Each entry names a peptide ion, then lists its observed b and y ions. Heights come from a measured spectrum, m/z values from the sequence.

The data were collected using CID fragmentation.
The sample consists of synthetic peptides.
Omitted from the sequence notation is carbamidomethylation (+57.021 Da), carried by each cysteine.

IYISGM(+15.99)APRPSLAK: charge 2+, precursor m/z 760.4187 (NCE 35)
218.1499 8 y(2)+
277.1547 150 b(2)+
331.2340 9 y(3)+
390.2387 136 b(3)+
418.2660 21 y(4)+
477.2708 100 b(4)+
503.2629 76 b(9)++
515.3188 383 y(5)+
522.2869 107 y(10)++
534.2922 258 b(5)+
565.8030 508 y(11)++
595.3054 67 b(11)++
622.3450 999 y(12)++
651.8474 159 b(12)++
671.4199 183 y(6)+
687.3659 122 b(13)++
703.8766 559 y(13)++
752.3647 118 b(7)+
768.4727 552 y(7)+
839.5098 299 y(8)+
849.4175 67 b(8)+
986.5452 104 y(9)+
1005.5186 319 b(9)+
1043.5667 354 y(10)+
1102.5714 14 b(10)+
1130.5986 744 y(11)+
1189.6034 43 b(11)+
1243.6827 394 y(12)+
1302.6875 76 b(12)+
1373.7246 309 b(13)+
1406.7461 7 y(13)+

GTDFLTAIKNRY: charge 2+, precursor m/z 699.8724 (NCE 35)
274.1034 48 b(3)+
338.1823 35 y(2)+
382.7243 42 y(6)++
421.1718 66 b(4)+
433.2481 118 y(7)++
452.2252 333 y(3)+
474.2635 26 b(9)++
531.2849 26 b(10)++
534.2559 101 b(5)+
563.3244 649 y(9)++
580.3202 714 y(4)+
609.3355 893 b(11)++
620.8379 197 y(10)++
635.3035 48 b(6)+
671.3617 746 y(11)++
693.4042 268 y(5)+
706.3406 38 b(7)+
764.4413 563 y(6)+
819.4247 74 b(8)+
865.4890 999 y(7)+
947.5197 8 b(9)+
978.5731 252 y(8)+
1061.5626 31 b(10)+
1125.6415 31 y(9)+
1217.6637 14 b(11)+
1240.6685 19 y(10)+

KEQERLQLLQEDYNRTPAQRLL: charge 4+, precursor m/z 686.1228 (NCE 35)
201.1472 3 y(3)++
245.1860 9 y(2)+
258.1266 30 b(4)++
258.1448 30 b(2)+
262.1486 1 b(6)+++
265.1765 5 y(4)++
336.1772 11 b(5)++
342.5294 6 b(8)+++
349.2214 32 y(6)++
356.8806 12 y(9)+++
380.2242 10 b(9)+++
386.2034 15 b(3)+
392.7192 39 b(6)++
399.7452 19 y(7)++
401.2871 31 y(3)+
411.2350 12 y(10)+++
422.9103 5 b(10)+++
449.5774 39 y(11)+++
456.7485 54 b(7)++
465.9245 17 b(11)+++
477.7958 22 y(8)++
492.5916 18 y(12)+++
513.2905 192 b(8)++
515.2460 90 b(4)+
529.3456 124 y(4)+
535.2778 66 y(13)+++
558.6213 16 b(13)+++
569.8326 237 b(9)++
572.9724 85 y(14)+++
600.3828 76 y(5)+
610.6671 20 y(15)+++
616.3489 999 y(10)++
633.8619 122 b(10)++
648.6693 139 b(15)+++
671.3471 182 b(5)+
673.8624 463 y(11)++
691.0480 11 y(17)+++
697.4355 220 y(6)+
698.3832 151 b(11)++
714.7028 11 b(17)+++
738.3818 716 b(18)+++
738.3837 716 y(12)++
743.0817 232 y(18)+++
755.8966 617 b(12)++
781.0680 39 b(19)+++
784.4312 110 b(6)+
786.0959 304 y(19)+++
798.4832 135 y(7)+
802.4130 943 y(13)++
833.1017 30 b(20)+++
837.4283 20 b(13)++
858.9550 567 y(14)++
870.7964 50 b(21)+++
894.4498 39 b(14)++
912.4897 65 b(7)+
915.4971 369 y(15)++
954.5844 17 y(8)+
972.5003 23 b(15)++
979.5264 68 y(16)++
1025.5739 60 b(8)+
1036.0684 65 y(17)++
1068.6272 3 y(9)+
1071.5505 7 b(17)++
1138.6578 71 b(9)+
1171.0984 8 b(19)++
1178.6403 4 y(19)++
1231.6906 3 y(10)+
1242.6696 8 y(20)++
1266.7164 5 b(10)+
1307.1908 1 y(21)++
1346.7175 1 y(11)+
1475.7601 1 y(12)+
1510.7860 1 b(12)+
1673.8494 1 b(13)+

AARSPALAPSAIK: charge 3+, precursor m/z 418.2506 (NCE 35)
143.0815 3 b(2)+
147.1128 8 y(1)+
193.6110 1 b(4)++
242.1373 20 b(5)++
258.1630 281 y(5)++
260.1969 7 y(2)+
277.6559 158 b(6)++
293.6816 161 y(6)++
299.1826 20 b(3)+
331.2340 7 y(3)+
334.1979 371 b(7)++
350.2236 133 y(7)++
369.7165 999 b(8)++
386.2146 4 b(4)+
434.2686 1 y(9)++
461.7589 3 b(10)++
477.7846 1 y(10)++
483.2674 10 b(5)+
497.2774 11 b(11)++
515.3188 763 y(5)+
554.3045 188 b(6)+
586.3559 227 y(6)+
591.3537 3 y(12)++
667.3886 120 b(7)+
699.4399 99 y(7)+
738.4257 84 b(8)+
770.4771 1 y(8)+
993.5476 1 b(11)+

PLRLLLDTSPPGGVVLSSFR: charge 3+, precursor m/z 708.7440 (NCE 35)
205.1133 1 y(3)++
211.1441 1 b(2)+
297.2103 1 b(5)++
305.1714 1 y(5)++
322.1874 3 y(2)+
353.7523 3 b(6)++
354.7056 2 y(6)++
367.2452 3 b(3)+
404.2398 1 y(7)++
409.2194 10 y(3)+
411.2658 15 b(7)++
432.7505 1 y(8)++
461.2613 2 y(9)++
461.7896 9 b(8)++
480.3293 2 b(4)+
496.2514 59 y(4)+
505.3057 36 b(9)++
509.7876 11 y(10)++
553.8320 18 b(10)++
558.3140 999 y(11)++
593.4133 20 b(5)+
601.8300 46 y(12)++
602.3585 46 b(11)++
609.3355 35 y(5)+
630.8691 10 b(12)++
652.3539 13 y(13)++
659.3799 17 b(13)++
758.4483 39 b(15)++
766.4094 6 y(15)++
807.4723 11 y(7)+
814.9904 24 b(16)++
821.5244 21 b(7)+
858.5063 15 b(17)++
864.4938 17 y(8)+
921.5153 13 y(9)+
922.5720 26 b(8)+
957.5440 3 y(18)++
975.5566 4 b(19)++
1009.6041 288 b(9)+
1014.0861 1 y(19)++
1018.5680 91 y(10)+
1106.6569 1 b(10)+
1115.6207 59 y(11)+
1202.6528 5 y(12)+
1203.7096 2 b(11)+
1260.7311 1 b(12)+
1303.7004 3 y(13)+
1317.7526 1 b(13)+
1416.8209 1 b(14)+
1418.7274 1 y(14)+
1515.8893 1 b(15)+

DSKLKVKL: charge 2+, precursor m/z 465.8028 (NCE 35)
132.1019 1 y(1)+
203.0663 9 b(2)+
244.1838 2 y(4)++
260.1969 59 y(2)+
331.1612 18 b(3)+
336.2080 1 b(6)++
359.2653 47 y(3)+
364.7733 129 y(6)++
400.2554 731 b(7)++
408.2893 999 y(7)++
444.2453 64 b(4)+
487.3603 94 y(4)+
572.3402 28 b(5)+
600.4443 211 y(5)+
671.4086 83 b(6)+
728.5392 35 y(6)+
799.5036 20 b(7)+

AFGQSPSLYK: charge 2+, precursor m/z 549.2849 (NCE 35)
219.1128 255 b(2)+
276.1343 55 b(3)+
304.1761 2 y(5)++
310.1761 85 y(2)+
347.6921 1 y(6)++
404.1928 125 b(4)+
411.7214 16 y(7)++
423.2602 26 y(3)+
440.2322 48 y(8)++
491.2249 78 b(5)+
510.2922 20 y(4)+
513.7664 196 y(9)++
588.2776 6 b(6)+
607.3450 245 y(5)+
675.3097 8 b(7)+
694.3770 537 y(6)+
788.3937 62 b(8)+
822.4356 95 y(7)+
879.4570 999 y(8)+
951.4570 74 b(9)+
1026.5255 4 y(9)+

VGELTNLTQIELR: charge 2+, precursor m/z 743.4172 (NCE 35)
286.1397 62 b(3)+
288.2030 161 y(2)+
380.2216 3 y(6)++
399.2238 95 b(4)+
417.2456 310 y(3)+
500.2715 50 b(5)+
530.3297 348 y(4)+
544.3090 11 y(9)++
600.8510 30 y(10)++
614.3144 59 b(6)+
658.3882 278 y(5)+
665.3723 34 y(11)++
693.8830 41 y(12)++
727.3985 181 b(7)+
759.4359 999 y(6)+
828.4462 50 b(8)+
872.5200 279 y(7)+
956.5048 130 b(9)+
986.5629 497 y(8)+
1069.5887 186 b(10)+
1087.6106 452 y(9)+
1198.6313 91 b(11)+
1200.6947 79 y(10)+
1311.7155 55 b(12)+
1329.7373 5 y(11)+
1386.7587 5 y(12)+